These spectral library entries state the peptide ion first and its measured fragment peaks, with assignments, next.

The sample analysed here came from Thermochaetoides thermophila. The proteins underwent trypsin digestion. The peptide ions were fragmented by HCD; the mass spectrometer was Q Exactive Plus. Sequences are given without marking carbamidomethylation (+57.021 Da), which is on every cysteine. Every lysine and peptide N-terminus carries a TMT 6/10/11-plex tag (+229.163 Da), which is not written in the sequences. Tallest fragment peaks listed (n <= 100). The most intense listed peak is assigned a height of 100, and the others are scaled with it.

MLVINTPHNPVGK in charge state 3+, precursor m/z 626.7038
110.071 12 H immonium
120.080 5
136.075 4
143.118 3
159.091 5
166.061 2
166.113 3
173.464 5
175.118 9
198.087 3
207.123 11 PH-CO internal
228.134 3 IN internal
230.170 23 intact tag
235.118 12 PH internal
248.180 16
252.108 3 HN internal
290.185 2
315.212 2 y4(2+)
329.237 2
331.219 4
349.161 7 PHN internal
355.207 7
361.209 4 b1
376.274 17 y1
400.747 5
433.296 22 y2
440.764 2 y6(2+)
442.266 4
447.314 2
451.271 5
458.729 8
474.294 7 b2
476.307 3
489.289 6 y7(2+)
505.317 8
516.243 4
532.364 8 y3
554.330 9
566.280 2
568.327 19 b8(2+)
573.362 22 b3
577.353 3
585.387 3
585.663 2
590.352 2
591.338 4
591.672 5
602.340 3
602.840 4
605.349 4
611.352 9
612.031 3
616.343 3 b9-H2O(2+)
616.835 4 b9-NH3(2+)
617.381 3
618.405 3
620.703 3 p-H2O(3+)
621.031 8 p-NH3(3+)
621.301 4
628.420 3
629.417 100 y4
659.391 2
670.354 4
670.606 11
670.855 9
672.406 3
686.445 21 b4
688.370 5
698.478 4
703.432 2
704.391 4
726.440 3 y5-NH3
743.460 27 y5
759.444 2
772.483 2
774.851 3
787.441 4
800.489 29 b5
848.433 4
857.511 6
858.466 4
860.994 4
861.905 4
862.401 5
873.545 6 a6
880.521 7 y6
883.525 8 b6-H2O
891.488 7
893.469 5
893.803 14
901.535 42 b6
922.537 3
963.458 10
972.522 4
977.572 5 y7
1093.658 4
1095.580 3
1096.625 4
1097.625 4
1098.612 4
Probability correct: 99%

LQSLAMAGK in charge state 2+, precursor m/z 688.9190
110.071 9
120.080 5
136.075 4
171.091 4
173.149 8
173.470 8
175.119 3
175.156 5
186.153 4
188.160 5
198.076 4
229.166 5
230.170 100 intact tag
248.180 21
301.243 3
315.258 23 a1
329.238 5
331.217 3
343.253 50 b1
359.211 5
365.237 3
376.275 25 y1
422.195 4
433.296 37 y2
443.317 6 a2
447.312 4
471.312 33 b2
477.324 4
497.273 3
504.333 34 y3
530.350 8 a3
540.332 3 b3-H2O
558.344 33 b3
567.308 3
568.313 3
576.355 5
589.387 4
603.368 4
629.873 3
635.374 36 y4
643.434 12 a4
645.304 7
651.894 8
653.418 6 b4-H2O
656.441 22
662.373 6
671.429 35 b4
673.912 3
679.915 15 p-H2O(2+)
680.409 22 p-NH3(2+)
681.400 7
682.087 3
682.342 3
691.445 4
705.402 2
706.410 53 y5
714.468 3 a5
733.443 3
737.439 3
742.465 47 b5
744.406 4
747.983 3
748.481 3
761.435 6
765.453 4
765.955 5
784.000 4
794.477 3
815.489 3
816.470 5
819.496 21 y6
845.519 4
852.533 4
872.522 3
873.505 30 b6
877.460 3
894.546 3
906.527 40 y7
916.547 5 a7
917.054 8
920.530 3
944.544 20 b7
952.579 4
953.071 10
1001.568 6 b8
1016.573 4 y8-H2O
1017.557 8 y8-NH3
1019.575 6
1033.608 5
1034.585 39 y8
1147.671 19
1201.704 3
1202.692 4
1204.695 4
1205.712 4
1218.710 15
1219.708 55
1220.710 60
1221.716 64
1222.715 72
Probability correct: 99%

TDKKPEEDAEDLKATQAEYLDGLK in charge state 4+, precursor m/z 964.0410
107.115 15
107.119 12
107.142 27
107.147 24
107.170 30
107.175 25
107.198 21
107.203 17
107.226 9
107.231 7
155.125 7
156.122 8
173.468 54
230.170 52 intact tag
248.179 7
376.274 34 y1
446.244 26 b2
489.358 8 y2
546.380 100 y3
566.884 10
580.882 36 b4(2+)
661.407 39 y4
693.930 20 b6(2+)
758.447 15 b7(2+)
758.954 17 b7(2+) 13C
774.489 27 y5
806.128 9 b13(3+)
806.463 19 b13(3+) 13C
815.463 6
815.965 71 b8(2+)
829.808 11 b14(3+)
830.142 19 b14(3+) 13C
852.731 16 y22(4+)
852.982 36 y22(4+) 13C
853.234 29 y22(4+) 13C2
863.492 11 b15(3+)
897.174 10
906.168 20 b16(3+)
916.007 11 b10(2+)
925.015 14
925.262 13
925.760 17
929.858 22 b17(3+)
932.562 15
937.554 27 y6
942.511 8
943.795 7
946.029 8
946.766 20
949.287 7
953.039 9
953.285 19
953.540 20
954.563 45 y13(2+)
956.057 9
959.539 28 p-H2O(4+)
959.789 87 p-NH3(4+)
960.038 84 p-NH3(4+) 13C
972.868 42 b18(3+)
973.523 86 b11(2+)
1012.077 8 y14(2+)
1012.564 9
1017.889 10
1027.219 20 b19(3+)
1064.915 10 b20(3+)
1065.252 31 b20(3+) 13C
1084.597 7
1085.598 9
1097.264 7
1097.927 8
1103.261 66 b21(3+)
1112.116 30 y16(2+)
1122.267 9 b22(3+)
1136.646 12 y22(3+)
1136.973 32 y22(3+) 13C
1160.294 18
1166.638 9
1169.621 10 y17(2+)
1208.670 16
1226.674 9
1227.007 26
1232.338 14
1232.676 77
1235.157 7
1347.197 11 y20(2+)
1437.771 7 y11
1576.335 8
1770.947 8
1772.454 6
Probability correct: 99%

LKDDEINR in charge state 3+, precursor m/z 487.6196
110.071 2
112.087 5 R-NH3 immonium
115.086 2
156.122 2
158.092 5 y1-NH3
173.149 3
173.467 10
175.118 27 y1
186.152 2
212.102 2
230.169 21 intact tag
238.081 2
248.180 4
255.108 4
272.134 9 y2-NH3
289.161 3 y2
315.258 3 a1
336.761 2
343.253 3 b1
350.759 5 b2(2+)
359.271 2
359.764 2
372.279 3
376.274 4
385.218 2 y3-NH3
402.245 11 y3
407.779 8
408.272 25 b3(2+)
429.300 4
429.796 2
443.300 4
444.234 3
465.284 4
465.785 48 b4(2+)
468.600 2
472.617 2
473.002 5
473.289 2
473.331 6
476.269 3
481.615 9 p-H2O(3+)
481.653 6
481.945 17 p-NH3(3+)
513.276 2 y4-H2O
516.309 13
529.807 3
530.307 56 b5(2+)
531.285 26 y4
559.801 12 y7(2+)
572.852 9
574.374 6
586.849 17 b6(2+)
595.362 3
616.345 13
629.291 2 y5-NH3
629.873 3
635.354 2 b7-NH3(2+)
635.842 2
643.360 4
643.868 19 b7(2+)
644.856 22
645.417 2
646.314 23 y5
650.921 2
651.421 8
651.861 6
651.924 9
652.364 43
652.424 14
652.865 69
653.368 94
653.868 100
658.416 2
659.421 2
660.421 4
666.862 2
667.364 3
667.869 5
701.398 2
727.387 2
761.340 4 y6
773.439 4
774.442 4
775.446 7
903.482 3
904.492 3
1017.565 2
1018.570 2
1059.605 2 b5
1077.571 2
1129.583 3
1130.594 3
1131.606 4
1132.610 4
1134.588 3
1144.699 2
1146.596 5
1150.612 12
1152.607 9
1178.602 2
Probability correct: 99%